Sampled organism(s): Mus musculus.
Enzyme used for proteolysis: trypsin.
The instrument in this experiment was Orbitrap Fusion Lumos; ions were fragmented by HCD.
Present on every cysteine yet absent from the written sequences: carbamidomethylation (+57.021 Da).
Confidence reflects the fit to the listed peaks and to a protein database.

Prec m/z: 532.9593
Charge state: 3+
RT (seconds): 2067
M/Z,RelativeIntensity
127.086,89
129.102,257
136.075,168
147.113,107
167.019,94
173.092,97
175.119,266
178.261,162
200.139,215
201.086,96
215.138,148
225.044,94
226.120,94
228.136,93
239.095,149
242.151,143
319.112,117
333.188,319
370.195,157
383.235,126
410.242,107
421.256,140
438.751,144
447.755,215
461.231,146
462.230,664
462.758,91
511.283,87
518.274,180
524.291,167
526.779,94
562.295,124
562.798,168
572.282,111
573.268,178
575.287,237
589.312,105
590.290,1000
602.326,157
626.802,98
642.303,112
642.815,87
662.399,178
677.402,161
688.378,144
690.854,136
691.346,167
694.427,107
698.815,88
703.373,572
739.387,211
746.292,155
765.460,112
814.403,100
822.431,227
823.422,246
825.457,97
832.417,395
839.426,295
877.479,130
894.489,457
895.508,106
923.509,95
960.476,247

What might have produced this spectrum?
QKVAPLGAELQESAR [confident]

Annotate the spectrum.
[(590.290, "y5"), (462.230, "y4"), (703.373, "y6"), (832.417, "y7"), (333.188, "y3"), (175.119, "y1"), (960.476, "y9"), (447.755, "b9^2+"), (573.268, "y5-NH3"), (677.402, "b7-NH3"), (438.751, "b9-H2O^2+"), (242.151, "internal LQ"), (877.479, "b9-NH3"), (383.235, "b8^2+"), (765.460, "b8"), (572.282, "y5-H2O"), (694.427, "b7"), (410.242, "b4-NH3"), (814.403, "y7-H2O"), (173.092, "internal AE-CO"), (201.086, "internal AE")]

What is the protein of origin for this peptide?
Apolipoprotein A-I (Apoa1, Q00623), residues 140 to 154.